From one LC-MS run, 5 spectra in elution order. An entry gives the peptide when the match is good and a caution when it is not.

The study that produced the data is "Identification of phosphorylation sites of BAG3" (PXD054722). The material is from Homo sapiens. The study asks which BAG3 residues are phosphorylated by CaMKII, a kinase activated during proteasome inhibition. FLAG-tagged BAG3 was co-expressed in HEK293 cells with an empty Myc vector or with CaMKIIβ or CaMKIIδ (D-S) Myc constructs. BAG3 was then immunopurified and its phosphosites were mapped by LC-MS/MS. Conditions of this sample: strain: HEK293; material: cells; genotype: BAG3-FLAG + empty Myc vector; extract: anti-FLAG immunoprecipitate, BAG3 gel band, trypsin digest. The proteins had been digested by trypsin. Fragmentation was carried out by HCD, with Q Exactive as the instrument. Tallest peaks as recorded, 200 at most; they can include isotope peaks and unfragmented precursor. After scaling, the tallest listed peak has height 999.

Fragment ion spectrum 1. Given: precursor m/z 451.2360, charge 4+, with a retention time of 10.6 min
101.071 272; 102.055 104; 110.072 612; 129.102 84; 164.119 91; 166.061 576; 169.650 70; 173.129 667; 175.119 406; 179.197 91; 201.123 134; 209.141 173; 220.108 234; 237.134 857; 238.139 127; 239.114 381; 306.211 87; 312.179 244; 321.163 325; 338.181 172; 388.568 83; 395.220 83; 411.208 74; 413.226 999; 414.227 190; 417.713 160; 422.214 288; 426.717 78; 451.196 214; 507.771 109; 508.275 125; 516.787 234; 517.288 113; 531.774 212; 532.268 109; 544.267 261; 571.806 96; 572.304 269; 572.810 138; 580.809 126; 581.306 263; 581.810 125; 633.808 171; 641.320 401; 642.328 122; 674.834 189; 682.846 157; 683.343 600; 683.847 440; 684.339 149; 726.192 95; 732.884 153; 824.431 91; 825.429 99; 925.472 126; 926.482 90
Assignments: 101.071 is immonium Q; 110.072 is immonium H; 173.129 is internal TV-28; 175.119 is y1; 201.123 is internal TV; 209.141 is a2; 237.134 is b2; 238.139 is b2 isotope; 239.114 is internal HT; 312.179 is y2; 321.163 is y5(2+); 338.181 is b3; 395.220 is y3-18; 413.226 is y3; 414.227 is y3 isotope; 507.771 is b9-18(2+); 508.275 is b9-17(2+); 516.787 is b9(2+); 517.288 is b9(2+) isotope; 544.267 is y4; 572.304 is b10-18(2+); 572.810 is b10-18(2+) isotope; 581.306 is b10(2+); 581.810 is b10(2+) isotope; 633.808 is y10(2+); 641.320 is y5; 642.328 is y5 isotope; 674.834 is y11-17(2+); 683.343 is y11(2+); 683.847 is y11(2+) isotope; 732.884 is y12(2+)
Best match: VHTVVDRPQQ(deam)PMTHR
Probability correct: 75%
Alternatives: VHTVVDRPQ(deam)QPMTHR [20%]
Too few site-determining ions to place the modification firmly.
Source protein: BAG family molecular chaperone regulator 3 (BAG3, O95817)

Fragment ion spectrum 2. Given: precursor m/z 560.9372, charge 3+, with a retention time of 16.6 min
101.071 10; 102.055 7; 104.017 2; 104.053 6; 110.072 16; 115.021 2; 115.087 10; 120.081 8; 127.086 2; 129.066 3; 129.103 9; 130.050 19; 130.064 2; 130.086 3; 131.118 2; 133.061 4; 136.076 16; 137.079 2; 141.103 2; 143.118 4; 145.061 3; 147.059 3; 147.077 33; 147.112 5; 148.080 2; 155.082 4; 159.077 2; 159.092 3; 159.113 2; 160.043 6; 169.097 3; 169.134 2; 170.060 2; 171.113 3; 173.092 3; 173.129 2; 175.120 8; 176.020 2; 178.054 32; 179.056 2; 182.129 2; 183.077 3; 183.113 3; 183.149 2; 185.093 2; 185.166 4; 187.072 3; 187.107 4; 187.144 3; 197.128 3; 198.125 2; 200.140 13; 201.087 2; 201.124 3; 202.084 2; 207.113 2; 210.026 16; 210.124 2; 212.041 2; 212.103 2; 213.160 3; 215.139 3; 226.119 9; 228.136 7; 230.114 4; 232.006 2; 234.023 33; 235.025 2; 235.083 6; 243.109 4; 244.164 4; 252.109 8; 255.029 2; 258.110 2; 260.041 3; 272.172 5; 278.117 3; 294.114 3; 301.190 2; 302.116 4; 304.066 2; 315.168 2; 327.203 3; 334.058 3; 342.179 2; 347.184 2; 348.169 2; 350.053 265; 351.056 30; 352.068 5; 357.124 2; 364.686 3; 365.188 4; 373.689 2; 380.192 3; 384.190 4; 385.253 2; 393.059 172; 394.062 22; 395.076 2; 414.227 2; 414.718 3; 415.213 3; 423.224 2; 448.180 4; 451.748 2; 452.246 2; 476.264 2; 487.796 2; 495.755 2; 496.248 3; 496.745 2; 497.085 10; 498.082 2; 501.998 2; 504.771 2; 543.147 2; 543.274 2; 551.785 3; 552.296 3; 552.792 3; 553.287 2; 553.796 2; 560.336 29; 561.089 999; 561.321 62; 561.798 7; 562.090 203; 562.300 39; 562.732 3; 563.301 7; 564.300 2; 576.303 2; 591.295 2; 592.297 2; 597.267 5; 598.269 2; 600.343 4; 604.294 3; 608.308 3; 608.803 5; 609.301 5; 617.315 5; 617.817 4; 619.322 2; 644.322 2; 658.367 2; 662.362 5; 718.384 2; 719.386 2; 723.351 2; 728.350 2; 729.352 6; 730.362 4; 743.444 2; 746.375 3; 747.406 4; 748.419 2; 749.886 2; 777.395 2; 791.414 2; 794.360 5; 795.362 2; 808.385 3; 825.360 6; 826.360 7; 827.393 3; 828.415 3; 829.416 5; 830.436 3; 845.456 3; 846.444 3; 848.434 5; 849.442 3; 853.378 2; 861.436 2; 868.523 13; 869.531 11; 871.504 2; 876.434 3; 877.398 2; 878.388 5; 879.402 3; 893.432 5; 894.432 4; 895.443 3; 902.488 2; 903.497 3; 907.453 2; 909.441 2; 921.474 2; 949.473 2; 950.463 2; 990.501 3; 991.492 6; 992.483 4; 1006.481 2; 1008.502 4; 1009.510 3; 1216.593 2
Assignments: 101.071 is a1; 104.053 is immonium M; 110.072 is immonium H; 120.081 is immonium F; 129.066 is y1-18; 130.050 is y1-17; 136.076 is immonium Y; 137.079 is immonium Y isotope; 147.077 is y1; 148.080 is y1 isotope; 200.140 is a2; 210.124 is b2-18; 228.136 is b2; 230.114 is y2-64; 294.114 is y2; 347.184 is b3-18; 348.169 is b3-17; 364.686 is b6-18(2+); 365.188 is b3; 373.689 is b6(2+); 384.190 is y4-64; 414.227 is b7-18(2+); 414.718 is b7-17(2+); 423.224 is b7(2+); 448.180 is y4; 495.755 is b8-18(2+); 496.248 is b8-17(2+); 496.745 is b8-17(2+) isotope; 553.287 is b9(2+); 591.295 is b5-18; 592.297 is b5-18 isotope; 608.308 is b10-18(2+); 608.803 is b10-17(2+); 609.301 is y6-64; 617.315 is b10(2+); 617.817 is b10(2+) isotope; 718.384 is a6; 728.350 is b6-18; 729.352 is b6-17; 746.375 is b6; 828.415 is b7-17; 845.456 is b7; 990.501 is b8-18; 991.492 is b8-17; 1008.502 is b8; 1009.510 is b8 isotope; 1216.593 is b10-17
Best match: QVHPFHVYPQPGM(ox)Q
Probability correct: 75%
Alternatives: QVHPFHVYPQP(ox)GMQ [5%]; something unlisted [20%]
Too few site-determining ions to place the modification firmly.

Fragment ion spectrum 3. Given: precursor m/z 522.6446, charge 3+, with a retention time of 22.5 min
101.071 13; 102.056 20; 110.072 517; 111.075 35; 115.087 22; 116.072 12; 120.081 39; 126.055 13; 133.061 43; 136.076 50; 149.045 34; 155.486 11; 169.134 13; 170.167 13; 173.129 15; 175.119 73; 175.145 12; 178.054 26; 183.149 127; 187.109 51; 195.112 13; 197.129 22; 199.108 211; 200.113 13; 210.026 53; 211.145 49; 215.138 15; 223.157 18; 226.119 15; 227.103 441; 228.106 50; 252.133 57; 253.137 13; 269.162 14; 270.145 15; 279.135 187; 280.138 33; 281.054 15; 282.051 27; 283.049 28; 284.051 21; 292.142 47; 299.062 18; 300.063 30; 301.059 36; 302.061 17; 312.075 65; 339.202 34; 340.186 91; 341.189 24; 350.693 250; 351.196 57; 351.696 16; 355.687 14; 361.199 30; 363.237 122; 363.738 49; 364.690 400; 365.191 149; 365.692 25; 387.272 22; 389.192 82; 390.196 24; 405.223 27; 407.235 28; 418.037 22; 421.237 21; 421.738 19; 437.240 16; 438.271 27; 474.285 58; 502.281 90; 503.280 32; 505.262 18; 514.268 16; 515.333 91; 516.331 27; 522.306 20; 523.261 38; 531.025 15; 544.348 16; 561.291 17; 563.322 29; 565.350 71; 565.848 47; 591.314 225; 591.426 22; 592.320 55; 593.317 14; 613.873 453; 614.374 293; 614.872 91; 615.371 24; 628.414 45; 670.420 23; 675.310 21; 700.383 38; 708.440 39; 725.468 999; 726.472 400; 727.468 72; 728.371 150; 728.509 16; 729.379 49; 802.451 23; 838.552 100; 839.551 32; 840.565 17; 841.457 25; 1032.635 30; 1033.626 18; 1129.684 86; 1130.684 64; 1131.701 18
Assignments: 101.071 is immonium Q; 102.056 is immonium E; 110.072 is immonium H; 111.075 is immonium H isotope; 175.119 is y1; 183.149 is internal LP-28; 195.112 is internal PP; 199.108 is a2; 200.113 is a2 isotope; 211.145 is internal LP; 227.103 is b2; 228.106 is b2 isotope; 252.133 is internal PPG; 253.137 is internal PPG isotope; 292.142 is internal PGH; 339.202 is internal PIQ; 340.186 is b3; 341.189 is b3 isotope; 355.687 is b7-18(2+); 363.237 is y6(2+); 363.738 is y6(2+) isotope; 364.690 is b7(2+); 365.191 is b7(2+) isotope; 365.692 is b7(2+) 2nd isotope; 387.272 is y3; 389.192 is internal PPGH; 390.196 is internal PPGH isotope; 405.223 is internal PGHI; 421.237 is b8(2+); 421.738 is b8(2+) isotope; 437.240 is b4; 438.271 is internal PIQV; 502.281 is internal PPGHI; 503.280 is internal PPGHI isotope; 515.333 is y4; 516.331 is y4 isotope; 563.322 is a6; 565.350 is y10(2+); 565.848 is y10(2+) isotope; 591.314 is b6; 592.320 is b6 isotope; 613.873 is y11(2+); 614.374 is y11(2+) isotope; 614.872 is y11(2+) 2nd isotope; 615.371 is y11(2+) 3rd isotope; 628.414 is y5; 670.420 is y12(2+); 700.383 is a7; 708.440 is y6-17; 725.468 is y6; 726.472 is y6 isotope; 728.371 is b7; 729.379 is b7 isotope; 838.552 is y7; 839.551 is y7 isotope; 841.457 is b8; 1032.635 is y9; 1129.684 is y10; 1130.684 is y10 isotope
Best match: PELPPGHIPIQVIR
Probability correct: 99%
Source protein: BAG family molecular chaperone regulator 3 (BAG3, O95817)
Residues whose order the peaks leave open: P1-E2, V12-I13

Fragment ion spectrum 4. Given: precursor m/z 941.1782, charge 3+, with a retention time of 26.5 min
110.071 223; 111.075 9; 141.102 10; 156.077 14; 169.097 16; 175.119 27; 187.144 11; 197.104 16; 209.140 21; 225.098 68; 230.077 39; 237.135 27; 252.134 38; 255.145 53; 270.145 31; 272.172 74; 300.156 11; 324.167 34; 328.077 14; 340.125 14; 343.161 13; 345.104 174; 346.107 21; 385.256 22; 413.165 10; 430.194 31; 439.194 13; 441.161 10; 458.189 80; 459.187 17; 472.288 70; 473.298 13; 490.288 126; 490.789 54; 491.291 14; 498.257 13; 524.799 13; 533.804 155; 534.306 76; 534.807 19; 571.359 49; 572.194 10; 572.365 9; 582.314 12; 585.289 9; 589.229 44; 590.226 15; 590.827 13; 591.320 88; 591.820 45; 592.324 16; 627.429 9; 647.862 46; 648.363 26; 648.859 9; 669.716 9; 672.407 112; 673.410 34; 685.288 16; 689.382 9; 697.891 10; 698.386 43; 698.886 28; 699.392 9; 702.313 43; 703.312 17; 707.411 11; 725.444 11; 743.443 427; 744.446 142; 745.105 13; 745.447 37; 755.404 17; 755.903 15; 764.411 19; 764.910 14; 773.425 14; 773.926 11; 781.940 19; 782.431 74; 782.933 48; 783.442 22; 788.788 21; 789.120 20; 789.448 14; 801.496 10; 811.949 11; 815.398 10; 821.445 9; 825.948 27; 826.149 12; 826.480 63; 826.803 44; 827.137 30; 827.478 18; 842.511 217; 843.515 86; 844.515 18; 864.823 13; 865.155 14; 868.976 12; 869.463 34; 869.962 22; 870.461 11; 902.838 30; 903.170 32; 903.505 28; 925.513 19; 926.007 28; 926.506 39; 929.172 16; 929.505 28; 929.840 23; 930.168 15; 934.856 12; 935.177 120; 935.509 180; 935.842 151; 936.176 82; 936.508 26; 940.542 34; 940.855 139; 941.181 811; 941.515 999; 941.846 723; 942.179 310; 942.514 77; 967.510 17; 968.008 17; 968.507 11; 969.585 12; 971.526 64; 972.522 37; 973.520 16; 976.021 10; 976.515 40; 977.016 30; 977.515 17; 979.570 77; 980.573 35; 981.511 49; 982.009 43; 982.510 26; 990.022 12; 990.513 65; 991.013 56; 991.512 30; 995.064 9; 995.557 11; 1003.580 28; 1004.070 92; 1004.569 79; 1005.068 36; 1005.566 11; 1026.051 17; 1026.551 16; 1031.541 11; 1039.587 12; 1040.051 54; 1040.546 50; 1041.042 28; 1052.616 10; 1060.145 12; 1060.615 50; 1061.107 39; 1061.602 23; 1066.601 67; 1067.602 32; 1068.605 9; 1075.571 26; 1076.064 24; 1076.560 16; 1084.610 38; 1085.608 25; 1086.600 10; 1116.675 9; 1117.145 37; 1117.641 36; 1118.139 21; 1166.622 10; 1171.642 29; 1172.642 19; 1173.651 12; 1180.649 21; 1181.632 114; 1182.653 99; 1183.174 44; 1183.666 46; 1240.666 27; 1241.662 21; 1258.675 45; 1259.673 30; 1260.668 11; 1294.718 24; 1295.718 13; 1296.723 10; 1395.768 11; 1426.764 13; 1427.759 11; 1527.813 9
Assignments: none made
Best match: none found

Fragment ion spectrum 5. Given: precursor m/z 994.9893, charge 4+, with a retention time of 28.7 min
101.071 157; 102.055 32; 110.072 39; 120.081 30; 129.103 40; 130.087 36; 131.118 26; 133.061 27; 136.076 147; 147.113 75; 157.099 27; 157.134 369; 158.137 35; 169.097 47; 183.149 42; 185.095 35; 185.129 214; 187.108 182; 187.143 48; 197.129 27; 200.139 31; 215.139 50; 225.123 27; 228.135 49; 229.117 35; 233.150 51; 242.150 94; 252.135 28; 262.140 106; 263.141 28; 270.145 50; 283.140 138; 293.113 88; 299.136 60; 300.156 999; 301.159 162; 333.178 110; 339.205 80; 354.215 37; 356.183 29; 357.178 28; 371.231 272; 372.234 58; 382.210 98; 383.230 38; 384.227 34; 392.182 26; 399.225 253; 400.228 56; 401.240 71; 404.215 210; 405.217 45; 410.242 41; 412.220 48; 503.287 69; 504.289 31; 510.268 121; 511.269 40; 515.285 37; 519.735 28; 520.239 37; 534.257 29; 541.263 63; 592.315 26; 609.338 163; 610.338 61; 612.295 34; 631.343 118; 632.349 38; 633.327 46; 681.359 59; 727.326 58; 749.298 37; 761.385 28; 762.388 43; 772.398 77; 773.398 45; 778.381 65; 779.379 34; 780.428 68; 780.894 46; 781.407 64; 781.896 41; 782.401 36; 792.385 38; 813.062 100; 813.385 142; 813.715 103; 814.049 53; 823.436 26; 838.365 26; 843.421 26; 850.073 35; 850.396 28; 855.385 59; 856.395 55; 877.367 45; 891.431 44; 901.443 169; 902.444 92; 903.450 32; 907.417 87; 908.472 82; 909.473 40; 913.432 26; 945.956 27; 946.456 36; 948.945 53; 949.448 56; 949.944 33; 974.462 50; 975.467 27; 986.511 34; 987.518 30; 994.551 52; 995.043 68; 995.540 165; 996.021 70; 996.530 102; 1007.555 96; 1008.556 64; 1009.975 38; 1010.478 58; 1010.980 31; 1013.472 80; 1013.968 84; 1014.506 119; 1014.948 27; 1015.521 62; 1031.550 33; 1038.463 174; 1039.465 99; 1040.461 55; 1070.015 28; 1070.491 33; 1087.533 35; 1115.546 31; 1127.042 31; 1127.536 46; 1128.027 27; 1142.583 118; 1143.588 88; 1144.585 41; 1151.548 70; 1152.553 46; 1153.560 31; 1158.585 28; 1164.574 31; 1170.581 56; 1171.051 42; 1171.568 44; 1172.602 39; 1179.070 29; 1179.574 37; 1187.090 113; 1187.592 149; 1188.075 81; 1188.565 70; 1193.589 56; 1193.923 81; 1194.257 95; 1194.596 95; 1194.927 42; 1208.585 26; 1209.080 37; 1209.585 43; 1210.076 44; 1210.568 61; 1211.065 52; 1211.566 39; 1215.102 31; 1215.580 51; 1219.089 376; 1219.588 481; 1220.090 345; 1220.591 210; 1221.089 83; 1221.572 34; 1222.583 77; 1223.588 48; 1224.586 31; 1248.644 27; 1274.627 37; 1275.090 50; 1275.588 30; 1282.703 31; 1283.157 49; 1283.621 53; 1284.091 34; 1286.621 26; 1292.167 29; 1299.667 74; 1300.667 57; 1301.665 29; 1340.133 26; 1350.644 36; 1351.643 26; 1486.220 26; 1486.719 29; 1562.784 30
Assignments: 101.071 is immonium Q; 102.055 is immonium E; 129.103 is y1-18; 130.087 is y1-17; 136.076 is immonium Y; 147.113 is y1; 157.134 is a2; 158.137 is a2 isotope; 185.129 is b2; 197.129 is internal VP; 200.139 is internal QV-28; 228.135 is internal QV; 229.117 is internal ID; 242.150 is internal LQ; 262.140 is y2; 263.141 is internal VY; 283.140 is internal PGQ; 293.113 is internal YE; 299.136 is internal PSN; 300.156 is b3; 301.159 is b3 isotope; 333.178 is y3; 339.205 is internal LQP; 357.178 is internal NLE; 371.231 is a4; 372.234 is a4 isotope; 382.210 is internal VPGQ; 392.182 is internal VYE; 399.225 is b4; 400.228 is b4 isotope; 404.215 is y4; 405.217 is y4 isotope; 410.242 is internal PLQA; 412.220 is internal PSNL; 503.287 is y5; 504.289 is y5 isotope; 510.268 is internal PGQVQ; 511.269 is internal PGQVQ isotope; 519.735 is y10(2+); 520.239 is internal QVYE; 534.257 is internal YELQ; 541.263 is internal PSNLE; 609.338 is internal PGQVQV; 610.338 is internal PGQVQV isotope; 631.343 is y7; 632.349 is y7 isotope; 681.359 is b7; 778.381 is y8; 779.379 is y8 isotope; 780.428 is b8; 780.894 is y15(2+); 843.421 is y9-64; 907.417 is y9; 913.432 is y17(2+); 948.945 is y18(2+); 949.448 is y18(2+) isotope; 949.944 is y18(2+) 2nd isotope; 974.462 is y10-64; 975.467 is y10-64 isotope; 1007.555 is b10; 1008.556 is b10 isotope; 1013.472 is y19(2+); 1013.968 is y19(2+) isotope; 1038.463 is y10; 1039.465 is y10 isotope; 1040.461 is y10 2nd isotope; 1070.015 is y20(2+); 1127.042 is y21(2+); 1127.536 is y21(2+) isotope; 1151.548 is y11; 1152.553 is y11 isotope; 1153.560 is y11 2nd isotope; 1158.585 is y12-64; 1222.583 is y12; 1223.588 is y12 isotope; 1224.586 is y12 2nd isotope; 1299.667 is b12; 1300.667 is b12 isotope; 1301.665 is b12 2nd isotope; 1350.644 is y13; 1351.643 is y13 isotope
Best match: AIDVPGQVQVYELQPSNLEADQPLQAIMEM(ox)GAVAADK with a sodium ion in place of a proton (+21.982 Da) (unlocalised)
Probability correct: 55%
Alternatives: AIDVPGQVQVYELQPSNLEADQPLQAIM(ox)EMGAVAADK + a sodium ion in place of a proton (+21.982 Da) (site open) [35%]
Too few site-determining ions to place the modification firmly.
Source protein: BAG family molecular chaperone regulator 3 (BAG3, O95817)